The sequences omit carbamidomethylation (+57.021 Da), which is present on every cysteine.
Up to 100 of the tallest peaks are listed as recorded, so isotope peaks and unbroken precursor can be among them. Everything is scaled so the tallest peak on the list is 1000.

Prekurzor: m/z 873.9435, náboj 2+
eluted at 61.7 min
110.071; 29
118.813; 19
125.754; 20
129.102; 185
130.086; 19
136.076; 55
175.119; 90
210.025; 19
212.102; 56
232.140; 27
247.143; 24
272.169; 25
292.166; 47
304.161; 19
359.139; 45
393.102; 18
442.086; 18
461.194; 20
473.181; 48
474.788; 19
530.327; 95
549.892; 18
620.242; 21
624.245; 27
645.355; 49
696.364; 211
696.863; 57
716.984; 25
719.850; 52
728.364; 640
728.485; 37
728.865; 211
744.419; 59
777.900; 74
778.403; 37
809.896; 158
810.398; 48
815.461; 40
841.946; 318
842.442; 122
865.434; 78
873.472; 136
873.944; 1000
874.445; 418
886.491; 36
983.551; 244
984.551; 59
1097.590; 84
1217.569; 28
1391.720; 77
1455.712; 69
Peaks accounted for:
136.076 → Y immonium
175.119 → y_1
212.102 → internal PN
292.166 → b_2
304.161 → y_2
359.139 → internal PNM[Oxidation]
473.181 → internal PNM[Oxidation]N
530.327 → y_4
645.355 → y_5
696.364 → y_13-CH4SO²⁺
696.863 → y_13-CH4SO²⁺ 13C
719.850 → y_13-NH3²⁺
728.364 → y_13²⁺
728.865 → y_13²⁺ 13C
744.419 → y_6
777.900 → y_14-CH4SO²⁺
778.403 → y_14-CH4SO²⁺ 13C
809.896 → y_14²⁺
810.398 → y_14²⁺ 13C
815.461 → y_7
841.946 → prec-CH4SO²⁺
842.442 → prec-CH4SO²⁺ 13C
865.434 → prec-NH3²⁺
873.944 → prec²⁺
874.445 → prec²⁺ 13C
886.491 → y_8
983.551 → y_9
984.551 → y_9 13C
1097.590 → y_10
1217.569 → b_11
1391.720 → y_13-CH4SO
1455.712 → y_13
Call: KYPNM[Oxidation]NPAAVDLIER
Chance of being right: 99%
Other contenders: none close
Elemental formula: C76H123N21O24S; Error: -2.6 ppm; Bond coverage: 11 of 14; Observed mass: 1745.872 Da; Residues the ladder does not order: P3-M5

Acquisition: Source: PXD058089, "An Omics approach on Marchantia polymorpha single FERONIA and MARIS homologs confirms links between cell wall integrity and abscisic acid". This sample is of Marchantia polymorpha origin. Conditions of this sample: run type: fraction series; material: thallus with rhizoids; pooled conditions: Tak-1, Tak-2, Mpfer-1, Mpmri-1; extract: strong cation exchange fractionation; fraction: SCX fraction 8. The proteins were cleaved with trypsin. The fragmentation method was HCD, and the measurements were made on Q Exactive Plus.